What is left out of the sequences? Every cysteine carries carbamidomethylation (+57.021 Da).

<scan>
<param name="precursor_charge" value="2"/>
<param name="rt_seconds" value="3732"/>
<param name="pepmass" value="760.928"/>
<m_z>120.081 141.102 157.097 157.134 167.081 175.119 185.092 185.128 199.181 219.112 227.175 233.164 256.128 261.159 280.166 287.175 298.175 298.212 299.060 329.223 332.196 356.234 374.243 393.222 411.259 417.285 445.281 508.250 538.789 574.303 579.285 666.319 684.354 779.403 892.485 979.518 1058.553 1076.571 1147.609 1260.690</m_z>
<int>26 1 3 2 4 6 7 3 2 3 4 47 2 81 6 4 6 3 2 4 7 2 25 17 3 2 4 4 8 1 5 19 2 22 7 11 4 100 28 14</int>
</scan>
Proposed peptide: FLIAPSILSADFAR (0.99)
Modified residues: none; Calculated mass: 1519.8399 Da; Matched intensity: 96%; Backbone bonds with an ion: 11 of 13; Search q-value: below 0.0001; Neutral mass: 1519.841 Da
Interpreted peaks:
175.12	y1
393.22	y3
508.25	y4
579.29	y5
666.32	y6
779.40	y7
892.49	y8
979.52	y9
1076.57	y10
538.79	y10++
1147.61	y11
574.30	y11++
1260.69	y12
261.16	b2
374.24	b3
445.28	b4
1058.55	y10-H2O
356.23	b3-H2O
233.16	a2
417.29	a4
157.10	internal PS-CO
157.13	internal IA-CO
167.08	internal PS-H2O
185.09	internal PS
185.13	internal IA
199.18	internal LI-CO
219.11	internal FA
227.18	internal LI
256.13	internal APS
280.17	internal PSI-H2O
298.18	internal PSI
298.21	internal LIA
411.26	internal PSIL
120.08	immonium F

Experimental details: enzyme=trypsin. The peptide ions were fragmented by HCD; the mass spectrometer was Q Exactive.